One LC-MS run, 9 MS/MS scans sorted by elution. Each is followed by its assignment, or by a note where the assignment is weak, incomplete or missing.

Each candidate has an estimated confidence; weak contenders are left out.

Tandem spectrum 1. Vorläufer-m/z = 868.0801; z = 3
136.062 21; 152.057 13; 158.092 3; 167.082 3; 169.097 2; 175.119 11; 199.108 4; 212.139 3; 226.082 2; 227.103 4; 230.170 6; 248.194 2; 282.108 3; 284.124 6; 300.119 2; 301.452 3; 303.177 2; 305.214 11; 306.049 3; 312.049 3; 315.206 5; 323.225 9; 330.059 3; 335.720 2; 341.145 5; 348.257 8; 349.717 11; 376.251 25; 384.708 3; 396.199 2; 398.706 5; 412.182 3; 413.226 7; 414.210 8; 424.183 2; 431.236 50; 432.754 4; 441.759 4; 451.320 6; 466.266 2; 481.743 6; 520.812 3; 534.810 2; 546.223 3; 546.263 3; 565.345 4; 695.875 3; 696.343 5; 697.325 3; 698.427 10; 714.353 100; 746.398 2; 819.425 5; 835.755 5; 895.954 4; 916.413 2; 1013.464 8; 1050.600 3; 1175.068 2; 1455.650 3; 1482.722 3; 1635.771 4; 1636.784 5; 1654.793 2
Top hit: [TMTpro]-APRS[Phospho]PSPAPENTPSDPADQGAR
Probability: 0.98
Explained peaks:
158.092  y1-NH3
169.097  int PA
175.119  y1
199.108  int TP
227.103  int PE
282.108  int PSD-H2O
284.124  int DPA
300.119  int PSD
303.177  y3
305.214  intact tag
315.206  b3^2
341.145  int PEN
348.257  a1
349.717  b4-H3PO4^2
376.251  b1
398.706  b4^2
412.182  int APEN
413.226  y4-H2O
414.210  y4-NH3
431.236  y4
441.759  b6-H3PO4^2
481.743  b6-H2O^2
546.263  y5
695.875  b11-H3PO4^2
696.343  y7-H2O
697.325  y7-NH3
698.427  b4-H3PO4
714.353  y7
746.398  b12-H3PO4^2
895.954  b15-H3PO4^2
916.413  y9
1013.464  y10
1050.600  b8-H3PO4

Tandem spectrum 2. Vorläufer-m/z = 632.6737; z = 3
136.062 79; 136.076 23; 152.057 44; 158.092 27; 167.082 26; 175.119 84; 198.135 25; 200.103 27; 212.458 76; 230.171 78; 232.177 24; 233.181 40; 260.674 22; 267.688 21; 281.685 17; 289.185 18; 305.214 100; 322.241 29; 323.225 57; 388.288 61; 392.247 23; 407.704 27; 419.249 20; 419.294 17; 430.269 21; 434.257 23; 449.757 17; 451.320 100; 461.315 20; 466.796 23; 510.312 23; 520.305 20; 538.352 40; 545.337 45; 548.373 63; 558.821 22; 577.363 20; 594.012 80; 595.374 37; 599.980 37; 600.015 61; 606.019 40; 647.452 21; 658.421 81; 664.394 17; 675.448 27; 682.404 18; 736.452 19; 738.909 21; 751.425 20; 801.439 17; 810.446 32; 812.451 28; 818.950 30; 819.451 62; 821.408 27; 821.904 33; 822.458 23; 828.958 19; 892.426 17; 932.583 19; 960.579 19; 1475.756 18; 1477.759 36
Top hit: [TMTpro]-RTLPSTSS[Phospho]SGSK[TMTpro]
Probability: 0.75
Other possibilities: [TMTpro]-RTLPSTS[Phospho]SSGSK[TMTpro] (0.20)
Explained peaks (top candidate):
260.674  y2-H2O^2
281.685  b2^2
289.185  y3-H2O^2
305.214  intact tag
430.269  b5^2
451.320  y1
461.315  b1
538.352  y2
545.337  b2-NH3
558.821  b8-H3PO4^2
577.363  y3-H2O
595.374  y3
600.015  precursor-H3PO4^3
647.452  a3
658.421  b3-NH3
664.394  y4-H2O
675.448  b3
682.404  y4
751.425  y5-H3PO4
932.583  a6
960.579  b6

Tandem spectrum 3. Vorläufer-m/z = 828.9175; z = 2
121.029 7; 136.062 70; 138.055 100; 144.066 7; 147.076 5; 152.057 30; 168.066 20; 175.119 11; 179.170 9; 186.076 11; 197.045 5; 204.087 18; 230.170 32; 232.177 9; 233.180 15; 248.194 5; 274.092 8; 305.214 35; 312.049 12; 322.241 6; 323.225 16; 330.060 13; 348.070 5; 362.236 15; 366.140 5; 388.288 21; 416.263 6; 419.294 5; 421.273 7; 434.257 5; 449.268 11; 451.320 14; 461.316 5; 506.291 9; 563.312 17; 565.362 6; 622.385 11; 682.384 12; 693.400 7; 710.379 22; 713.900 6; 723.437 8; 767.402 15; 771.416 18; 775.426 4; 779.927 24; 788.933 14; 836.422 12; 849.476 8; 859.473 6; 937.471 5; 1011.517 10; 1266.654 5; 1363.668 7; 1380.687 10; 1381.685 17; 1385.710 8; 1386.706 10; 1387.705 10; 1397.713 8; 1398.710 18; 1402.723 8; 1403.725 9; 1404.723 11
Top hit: [TMTpro]-GSGGFGS[Phospho]TGK[TMTpro]N
Probability: 0.90
Other possibilities: [TMTpro]-GSGGFGST[Phospho]GK[TMTpro]N (0.05)
Explained peaks (top candidate):
305.214  intact tag
362.236  b1
421.273  a2
449.268  b2
506.291  b3
563.312  b4
565.362  y2
622.385  y3
682.384  a5
710.379  b5
713.900  b10-H3PO4^2
723.437  y4
767.402  b6
779.927  precursor-H3PO4^2
836.422  b7-H3PO4
849.476  y6-H3PO4
937.471  b8-H3PO4

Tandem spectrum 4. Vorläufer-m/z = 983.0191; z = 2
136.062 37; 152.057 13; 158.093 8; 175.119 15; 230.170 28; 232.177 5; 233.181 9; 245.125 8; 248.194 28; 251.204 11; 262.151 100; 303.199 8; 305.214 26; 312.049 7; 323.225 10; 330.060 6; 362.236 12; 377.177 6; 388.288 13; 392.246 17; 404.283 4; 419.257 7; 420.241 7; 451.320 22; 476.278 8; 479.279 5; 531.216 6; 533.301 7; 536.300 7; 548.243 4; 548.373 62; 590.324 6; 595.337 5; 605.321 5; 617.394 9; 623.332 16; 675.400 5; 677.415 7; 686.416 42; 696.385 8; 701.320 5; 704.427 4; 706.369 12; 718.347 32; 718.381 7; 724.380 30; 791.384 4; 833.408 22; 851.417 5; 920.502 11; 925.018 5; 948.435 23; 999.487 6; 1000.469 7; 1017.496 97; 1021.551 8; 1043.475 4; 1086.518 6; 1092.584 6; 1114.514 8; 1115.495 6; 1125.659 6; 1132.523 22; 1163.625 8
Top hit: [TMTpro]-SSGSTPVTAASS[Phospho]PK[TMTpro]
Probability: 0.85
Other possibilities: [TMTpro]-SSGSTPVTAAS[Phospho]SPK[TMTpro] (0.05)
Explained peaks (top candidate):
305.214  intact tag
392.246  b1
451.320  y1
479.279  b2
536.300  b3
548.373  y2
595.337  a4
605.321  b4-H2O
617.394  y3-H3PO4
623.332  b4
696.385  a5
704.427  y4-H3PO4
706.369  b5-H2O
724.380  b5
920.502  b7
1021.551  b8
1092.584  b9
1163.625  b10

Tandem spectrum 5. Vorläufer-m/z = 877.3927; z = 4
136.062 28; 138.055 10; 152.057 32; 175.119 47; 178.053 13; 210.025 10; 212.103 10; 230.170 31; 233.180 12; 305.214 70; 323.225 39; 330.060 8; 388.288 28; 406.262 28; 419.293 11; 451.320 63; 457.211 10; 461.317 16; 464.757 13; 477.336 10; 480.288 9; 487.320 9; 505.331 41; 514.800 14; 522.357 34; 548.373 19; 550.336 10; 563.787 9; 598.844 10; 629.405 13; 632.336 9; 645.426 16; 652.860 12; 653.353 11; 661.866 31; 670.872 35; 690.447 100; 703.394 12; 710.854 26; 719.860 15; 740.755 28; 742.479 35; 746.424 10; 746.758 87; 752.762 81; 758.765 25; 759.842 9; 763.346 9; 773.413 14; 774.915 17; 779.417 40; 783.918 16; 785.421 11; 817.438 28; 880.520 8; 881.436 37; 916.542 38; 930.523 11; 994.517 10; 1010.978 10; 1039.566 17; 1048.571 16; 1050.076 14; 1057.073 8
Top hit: [TMTpro]-TVM[Oxidation]DGGLES[Phospho]DGPNM[Oxidation]TENGLEDESRPQRR
Probability: 0.35
Other possibilities: [TMTpro]-TVM[Oxidation]DGGLESDGPNM[Oxidation]TENGLEDES[Phospho]RPQRR (0.15); [TMTpro]-TVM[Oxidation]DGGLESDGPNM[Oxidation]T[Phospho]ENGLEDESRPQRR (0.10); another sequence or form (0.40)
Explained peaks (top candidate):
175.119  y1
305.214  intact tag
406.262  b1
464.757  y7^2
477.336  a2
487.320  b2-H2O
505.331  b2
703.394  b4-CH4SO
719.860  y12-H2O^2
817.438  b6-CH4SO
881.436  b6
930.523  b7-CH4SO
994.517  b7

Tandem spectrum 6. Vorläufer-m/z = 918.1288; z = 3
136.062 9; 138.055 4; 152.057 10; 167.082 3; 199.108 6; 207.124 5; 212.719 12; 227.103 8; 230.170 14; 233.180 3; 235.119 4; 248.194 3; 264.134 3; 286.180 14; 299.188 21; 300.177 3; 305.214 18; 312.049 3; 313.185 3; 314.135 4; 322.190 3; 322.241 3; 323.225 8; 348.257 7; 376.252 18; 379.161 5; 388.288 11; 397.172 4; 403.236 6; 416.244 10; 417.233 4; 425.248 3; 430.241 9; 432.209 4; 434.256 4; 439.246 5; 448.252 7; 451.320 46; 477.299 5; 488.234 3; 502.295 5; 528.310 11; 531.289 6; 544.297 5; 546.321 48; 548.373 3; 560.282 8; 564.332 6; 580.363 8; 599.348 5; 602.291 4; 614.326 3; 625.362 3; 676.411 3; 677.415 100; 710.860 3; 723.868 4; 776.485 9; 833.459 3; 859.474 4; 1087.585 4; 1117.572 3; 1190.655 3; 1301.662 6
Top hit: [TMTpro]-ATS[Phospho]PPHLDGTSNPESTVPEK[TMTpro]
Probability: 0.90
Explained peaks:
199.108  int PE-CO
207.124  int PH-CO
227.103  int PE
235.119  int PH
305.214  intact tag
314.135  int PES
348.257  a1
376.252  b1
439.246  b6-H3PO4^2
451.320  y1
477.299  b2
488.234  b6^2
546.321  b3-H3PO4
560.282  int PPHLD
580.363  y2
602.291  b8^2
677.415  y3
776.485  y4
1190.655  y8

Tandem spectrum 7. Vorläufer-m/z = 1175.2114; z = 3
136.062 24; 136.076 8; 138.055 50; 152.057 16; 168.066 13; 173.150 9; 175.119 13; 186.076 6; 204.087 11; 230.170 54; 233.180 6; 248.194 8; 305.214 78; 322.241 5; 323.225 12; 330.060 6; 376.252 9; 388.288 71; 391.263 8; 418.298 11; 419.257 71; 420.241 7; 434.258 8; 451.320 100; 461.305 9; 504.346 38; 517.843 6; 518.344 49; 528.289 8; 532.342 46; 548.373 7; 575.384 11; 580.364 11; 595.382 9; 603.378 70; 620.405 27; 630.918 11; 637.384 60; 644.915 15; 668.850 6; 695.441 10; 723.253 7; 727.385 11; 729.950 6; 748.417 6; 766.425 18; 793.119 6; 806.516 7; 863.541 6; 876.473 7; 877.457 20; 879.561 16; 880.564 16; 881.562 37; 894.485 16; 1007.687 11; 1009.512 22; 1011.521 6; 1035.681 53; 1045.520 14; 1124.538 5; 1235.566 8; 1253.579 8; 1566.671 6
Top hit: [TMTpro]-NLAK[TMTpro]PGVTS[Phospho]TSDS[Phospho]EDEDDQEGEK[TMTpro]
Probability: 0.50
Other possibilities: [TMTpro]-NLAK[TMTpro]PGVTS[Phospho]TS[Phospho]DSEDEDDQEGEK[TMTpro] (0.15); [TMTpro]-NLAK[TMTpro]PGVTS[Phospho]T[Phospho]SDSEDEDDQEGEK[TMTpro] (0.10); [TMTpro]-NLAK[TMTpro]PGVT[Phospho]STSDS[Phospho]EDEDDQEGEK[TMTpro] (0.05); another sequence or form (0.20)
Explained peaks (top candidate):
305.214  intact tag
391.263  a1
419.257  b1
451.320  y1
504.346  a2
518.344  b4^2
532.342  b2
575.384  a3
580.364  y2
595.382  b6^2
603.378  b3
637.384  y3
644.915  b7^2
695.441  b8^2
729.950  b9-H3PO4^2
748.417  y4-H2O
766.425  y4
876.473  y5-H2O
877.457  y5-NH3
894.485  y5
1007.687  a4
1009.512  y6
1035.681  b4
1124.538  y7
1235.566  y8-H2O
1253.579  y8
1566.671  y11-H3PO4

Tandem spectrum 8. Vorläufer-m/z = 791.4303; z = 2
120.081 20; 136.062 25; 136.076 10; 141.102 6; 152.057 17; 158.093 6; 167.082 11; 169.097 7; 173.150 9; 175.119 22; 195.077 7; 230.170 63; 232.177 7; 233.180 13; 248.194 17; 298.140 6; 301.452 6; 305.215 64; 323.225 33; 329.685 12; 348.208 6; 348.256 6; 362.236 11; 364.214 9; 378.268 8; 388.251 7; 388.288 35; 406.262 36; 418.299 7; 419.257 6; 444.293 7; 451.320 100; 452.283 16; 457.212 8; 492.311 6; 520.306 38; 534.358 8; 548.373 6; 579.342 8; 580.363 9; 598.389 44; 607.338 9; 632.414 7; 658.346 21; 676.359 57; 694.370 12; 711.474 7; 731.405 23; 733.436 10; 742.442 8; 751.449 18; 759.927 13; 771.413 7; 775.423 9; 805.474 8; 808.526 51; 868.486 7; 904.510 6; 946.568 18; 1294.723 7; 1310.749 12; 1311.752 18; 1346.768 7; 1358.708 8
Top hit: [TMTpro]-TNSS[Phospho]PLFK[TMTpro]
Probability: 0.99
Explained peaks:
120.081  imm. F
305.215  intact tag
378.268  a1
406.262  b1
451.320  y1
492.311  a2
520.306  b2
579.342  a3
598.389  y2
607.338  b3
676.359  b4-H3PO4
711.474  y3
742.442  precursor-H3PO4^2
808.526  y4

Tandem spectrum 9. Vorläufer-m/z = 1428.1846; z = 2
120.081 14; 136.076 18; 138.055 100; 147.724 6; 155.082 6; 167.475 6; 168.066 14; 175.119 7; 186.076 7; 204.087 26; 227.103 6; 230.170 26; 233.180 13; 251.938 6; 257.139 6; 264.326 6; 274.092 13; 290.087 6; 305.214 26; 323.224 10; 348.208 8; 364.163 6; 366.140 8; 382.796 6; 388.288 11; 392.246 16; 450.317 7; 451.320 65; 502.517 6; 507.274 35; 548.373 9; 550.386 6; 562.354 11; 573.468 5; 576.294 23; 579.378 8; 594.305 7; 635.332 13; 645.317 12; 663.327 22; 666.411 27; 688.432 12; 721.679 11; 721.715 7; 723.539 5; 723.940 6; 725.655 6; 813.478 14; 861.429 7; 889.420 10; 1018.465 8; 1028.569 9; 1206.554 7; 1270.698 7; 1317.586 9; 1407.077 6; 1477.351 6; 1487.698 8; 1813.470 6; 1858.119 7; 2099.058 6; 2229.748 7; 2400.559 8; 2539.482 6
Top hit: [TMTpro]-SDSS[Phospho]PEENGQAVLENTFSQK[TMTpro]
Probability: 0.95
Explained peaks:
120.081  imm. F
305.214  intact tag
392.246  b1
451.320  y1
507.274  b2
562.354  y2-NH3
576.294  b3-H2O
579.378  y2
594.305  b3
663.327  b4-H3PO4
666.411  y3
813.478  y4
889.420  b6-H3PO4
1018.465  b7-H3PO4
1028.569  y6
1270.698  y8
1317.586  b10-H3PO4
1487.698  b12-H3PO4

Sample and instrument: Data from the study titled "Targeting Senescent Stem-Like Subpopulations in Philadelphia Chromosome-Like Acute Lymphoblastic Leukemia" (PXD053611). The sample was prepared from Mus musculus. Conditions of this sample: run type: fraction series; material: leukemia cells from xenograft; health: CRLF2-rearranged Ph-like B-cell acute lymphoblastic leukemia; treatment: ruxolitinib in vivo; extract: TiO2 phosphopeptide enrichment; mixed channels: ruxolitinib 0, 3, 7, 28, 56 days in two xenograft models; fraction: 15. Proteolysis was carried out with trypsin. MS/MS on Q Exactive HF, fragmentation by HCD.